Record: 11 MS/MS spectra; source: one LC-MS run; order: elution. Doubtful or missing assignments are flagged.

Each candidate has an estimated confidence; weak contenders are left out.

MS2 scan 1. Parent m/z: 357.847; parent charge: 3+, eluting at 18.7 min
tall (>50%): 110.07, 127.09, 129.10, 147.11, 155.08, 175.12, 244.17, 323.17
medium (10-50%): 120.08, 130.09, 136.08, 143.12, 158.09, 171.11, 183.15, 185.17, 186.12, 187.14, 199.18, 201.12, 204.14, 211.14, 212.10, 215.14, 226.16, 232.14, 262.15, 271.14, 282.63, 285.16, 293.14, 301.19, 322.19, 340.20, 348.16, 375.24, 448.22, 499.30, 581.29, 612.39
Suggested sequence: LLEMHAN[Deamidated]SR (70%); another sequence or form (30%)
Fragment matches: 110.07 (immonium H), 158.09 (y1-NH3), 175.12 (y1), 199.18 (a2), 262.15 (y2), 293.14 (y5++), 448.22 (y4)

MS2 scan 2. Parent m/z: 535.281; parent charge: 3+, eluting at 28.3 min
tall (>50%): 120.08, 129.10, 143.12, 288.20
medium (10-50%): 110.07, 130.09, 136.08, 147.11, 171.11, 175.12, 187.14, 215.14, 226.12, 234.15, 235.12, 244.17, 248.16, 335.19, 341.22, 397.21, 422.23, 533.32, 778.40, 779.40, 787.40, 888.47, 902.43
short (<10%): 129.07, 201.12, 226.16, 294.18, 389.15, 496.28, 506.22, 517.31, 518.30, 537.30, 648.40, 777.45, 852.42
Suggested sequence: TN[Ammonia-loss]KPQFQEIISSTK (40%); TNKPQFQ[Ammonia-loss]EIISSTK (15%); TNKPQ[Ammonia-loss]FQEIISSTK (15%); another sequence or form (30%)
Fragment matches, assuming the first: 120.08 (immonium F), 129.10 (y1-H2O), 130.09 (y1-NH3), 147.11 (y1), 248.16 (y2), 335.19 (y3), 422.23 (y4), 648.40 (y6), 777.45 (y7), 888.47 (y8-NH3)

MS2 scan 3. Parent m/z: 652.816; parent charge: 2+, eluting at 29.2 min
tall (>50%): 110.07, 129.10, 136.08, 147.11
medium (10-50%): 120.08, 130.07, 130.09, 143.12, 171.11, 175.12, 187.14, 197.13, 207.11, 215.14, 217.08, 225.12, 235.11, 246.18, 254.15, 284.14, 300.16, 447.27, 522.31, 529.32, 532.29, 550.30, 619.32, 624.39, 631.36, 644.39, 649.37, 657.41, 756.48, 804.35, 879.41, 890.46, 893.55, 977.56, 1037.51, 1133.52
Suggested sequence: VASELDAMGGPEK via the M+1 peak (45%); another sequence or form (55%)
Fragment matches: 129.10 (y1-H2O), 130.09 (y1-NH3), 143.12 (a2), 147.11 (y1), 171.11 (b2), 804.35 (y8), 1133.52 (y11)

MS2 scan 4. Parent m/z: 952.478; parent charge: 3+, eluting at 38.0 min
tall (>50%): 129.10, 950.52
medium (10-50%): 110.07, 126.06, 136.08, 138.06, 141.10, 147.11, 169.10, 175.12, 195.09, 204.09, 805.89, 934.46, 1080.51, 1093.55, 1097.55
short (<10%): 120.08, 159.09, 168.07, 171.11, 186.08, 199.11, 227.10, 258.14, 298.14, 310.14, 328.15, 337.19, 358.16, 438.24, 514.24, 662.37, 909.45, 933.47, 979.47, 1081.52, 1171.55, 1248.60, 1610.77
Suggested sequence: KMTSLVTGLQGQ[Deamidated]PPEGHPNGYPYVAGR (20%); KMTSLVTGLQ[Deamidated]GQPPEGHPNGYPYVAGR (20%); KMTSLVTGLQGQPPEGHPNGYPYVAGR via the M+1 peak (15%); another sequence or form (45%)
Fragment matches, assuming the first: 110.07 (immonium H), 136.08 (immonium Y), 175.12 (y1), 258.14 (internal VTG), 662.37 (y6), 805.89 (y15++), 979.47 (y9-NH3), 1093.55 (y10), 1097.55 (b21++), 1610.77 (y15)

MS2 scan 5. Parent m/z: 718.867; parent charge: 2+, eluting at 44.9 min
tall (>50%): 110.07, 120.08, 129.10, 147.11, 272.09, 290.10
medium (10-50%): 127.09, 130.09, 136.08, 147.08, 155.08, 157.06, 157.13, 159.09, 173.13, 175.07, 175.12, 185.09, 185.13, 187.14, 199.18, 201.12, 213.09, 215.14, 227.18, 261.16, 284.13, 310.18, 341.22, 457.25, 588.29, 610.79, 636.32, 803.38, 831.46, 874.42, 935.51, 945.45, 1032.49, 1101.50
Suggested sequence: GPEFASIVN[Deamidated]SVTSK (55%); another sequence or form (45%)
Fragment matches: 120.08 (immonium F), 127.09 (a2), 129.10 (y1-H2O), 130.09 (y1-NH3), 147.11 (y1), 155.08 (b2), 284.13 (b3), 636.32 (y6), 935.51 (y9)

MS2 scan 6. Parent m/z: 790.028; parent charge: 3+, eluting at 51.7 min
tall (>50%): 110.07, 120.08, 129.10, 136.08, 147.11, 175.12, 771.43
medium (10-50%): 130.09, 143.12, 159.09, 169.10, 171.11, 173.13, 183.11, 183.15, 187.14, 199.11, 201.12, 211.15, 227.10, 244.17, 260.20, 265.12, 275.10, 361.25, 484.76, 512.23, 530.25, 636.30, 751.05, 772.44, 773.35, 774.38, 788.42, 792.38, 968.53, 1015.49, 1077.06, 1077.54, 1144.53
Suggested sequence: EYGLEDSVMTVEEIRSGTESH (60%); TEVEAMIREAMEGEQGREM[Oxidation]R (15%); another sequence or form (25%)
Fragment matches, assuming the first: 110.07 (immonium H), 136.08 (immonium Y), 265.12 (a2), 275.10 (b2-H2O), 773.35 (y7), 1015.49 (y9), 1144.53 (y10)

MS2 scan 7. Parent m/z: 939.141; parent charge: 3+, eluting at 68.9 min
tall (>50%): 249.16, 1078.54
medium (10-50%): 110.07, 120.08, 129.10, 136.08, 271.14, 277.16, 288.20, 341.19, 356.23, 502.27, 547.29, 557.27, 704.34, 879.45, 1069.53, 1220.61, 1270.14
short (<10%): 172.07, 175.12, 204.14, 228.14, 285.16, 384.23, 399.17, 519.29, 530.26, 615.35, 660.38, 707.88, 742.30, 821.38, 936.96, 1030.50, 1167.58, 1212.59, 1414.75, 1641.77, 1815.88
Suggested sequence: IYVGNIPWDIDDARLE[Methyl]QVFSEHGK (20%); IYVGNIPWDIDDAR[Methyl]LEQVFSEHGK (15%); another sequence or form (65%)
Fragment matches, assuming the first: 110.07 (immonium H), 120.08 (immonium F), 129.10 (y1-H2O), 136.08 (immonium Y), 172.07 (internal GN), 204.14 (y2), 228.14 (internal NI), 249.16 (a2), 271.14 (internal VGN), 277.16 (b2), 285.16 (internal GNI), 341.19 (y3), 384.23 (internal VGNI), 399.17 (internal PWD), 519.29 (a5), 530.26 (b5-NH3), 547.29 (b5), 557.27 (y5), 660.38 (b6), 704.34 (y6), 707.88 (y12++), 879.45 (y15++), 936.96 (y16++), 1069.53 (y18-H2O++), 1078.54 (y18++), 1220.61 (y21++), 1270.14 (y22++), 1414.75 (y12)

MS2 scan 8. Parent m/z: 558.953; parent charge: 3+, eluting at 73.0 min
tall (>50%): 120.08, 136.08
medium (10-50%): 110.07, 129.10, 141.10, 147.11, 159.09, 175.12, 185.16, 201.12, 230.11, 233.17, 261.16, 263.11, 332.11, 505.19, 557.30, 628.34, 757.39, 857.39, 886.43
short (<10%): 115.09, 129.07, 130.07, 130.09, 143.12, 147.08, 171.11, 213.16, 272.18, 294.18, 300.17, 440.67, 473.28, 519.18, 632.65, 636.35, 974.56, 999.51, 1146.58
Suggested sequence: IWTQFLEEAT[Dehydrated]EGLR (60%); IWTQFLEEATE[Dehydrated]GLR (30%); another sequence or form (10%)
Fragment matches, assuming the first: 120.08 (immonium F), 143.12 (internal GL-CO), 159.09 (immonium W), 171.11 (internal GL), 175.12 (y1), 230.11 (internal TQ), 233.17 (internal FL-CO), 261.16 (internal FL), 272.18 (a2), 300.17 (b2), 557.30 (y5), 628.34 (y6), 757.39 (y7), 886.43 (y8), 999.51 (y9), 1146.58 (y10)

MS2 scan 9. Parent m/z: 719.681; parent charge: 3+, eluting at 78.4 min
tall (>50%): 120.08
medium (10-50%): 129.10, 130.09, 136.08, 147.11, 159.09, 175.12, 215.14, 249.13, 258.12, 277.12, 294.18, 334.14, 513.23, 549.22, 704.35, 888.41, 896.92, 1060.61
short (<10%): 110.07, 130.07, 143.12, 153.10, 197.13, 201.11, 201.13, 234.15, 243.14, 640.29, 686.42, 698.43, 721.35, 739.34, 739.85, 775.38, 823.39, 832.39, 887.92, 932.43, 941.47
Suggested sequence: FEGITMAPPDPILGVSEAFK with a calcium ion in place of two protons (+37.947 Da); the site is not settled (40%); another sequence or form (60%)
Fragment matches: 120.08 (immonium F), 129.10 (y1-H2O), 130.09 (y1-NH3), 147.11 (y1), 197.13 (internal IT-H2O), 215.14 (internal IT), 249.13 (a2), 277.12 (b2), 294.18 (y2), 334.14 (b3), 704.35 (y13++), 1060.61 (y10)

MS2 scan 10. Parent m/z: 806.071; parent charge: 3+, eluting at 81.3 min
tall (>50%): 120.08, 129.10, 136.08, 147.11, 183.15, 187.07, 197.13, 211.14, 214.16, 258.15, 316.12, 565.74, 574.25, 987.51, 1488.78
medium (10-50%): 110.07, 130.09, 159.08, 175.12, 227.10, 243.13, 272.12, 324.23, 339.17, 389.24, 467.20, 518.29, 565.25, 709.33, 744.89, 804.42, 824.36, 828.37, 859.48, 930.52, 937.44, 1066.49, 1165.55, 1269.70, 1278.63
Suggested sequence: QLNAPLEEVDPEIADIIELEK with a potassium ion in place of a proton (+37.956 Da) (unlocalised) (40%); another sequence or form (60%)
Fragment matches: 129.10 (y1-H2O), 130.09 (y1-NH3), 147.11 (y1), 214.16 (a2), 258.15 (y2-H2O), 339.17 (b3-NH3), 389.24 (y3), 518.29 (y4), 859.48 (y7), 930.52 (y8), 1269.70 (y11)

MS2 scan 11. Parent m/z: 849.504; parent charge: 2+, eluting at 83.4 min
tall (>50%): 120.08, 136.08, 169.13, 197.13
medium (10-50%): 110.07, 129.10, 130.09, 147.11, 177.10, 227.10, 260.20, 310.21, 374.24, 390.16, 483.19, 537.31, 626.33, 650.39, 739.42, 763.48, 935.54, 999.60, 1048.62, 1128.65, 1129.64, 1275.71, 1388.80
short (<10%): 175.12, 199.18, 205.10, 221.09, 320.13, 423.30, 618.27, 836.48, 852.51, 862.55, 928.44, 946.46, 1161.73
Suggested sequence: PVILFEHVLLYNLK (99%)
Fragment matches: 110.07 (immonium H), 120.08 (immonium F), 129.10 (y1-H2O), 130.09 (y1-NH3), 136.08 (immonium Y), 147.11 (y1), 169.13 (a2), 197.13 (b2), 260.20 (y2), 310.21 (b3), 374.24 (y3), 423.30 (b4), 537.31 (y4), 650.39 (y5), 763.48 (y6), 836.48 (b7), 862.55 (y7), 935.54 (b8), 999.60 (y8), 1048.62 (b9), 1128.65 (y9), 1129.64 (y9 iso1), 1275.71 (y10), 1388.80 (y11)

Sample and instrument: The protease here was trypsin. Fragmentation type: HCD.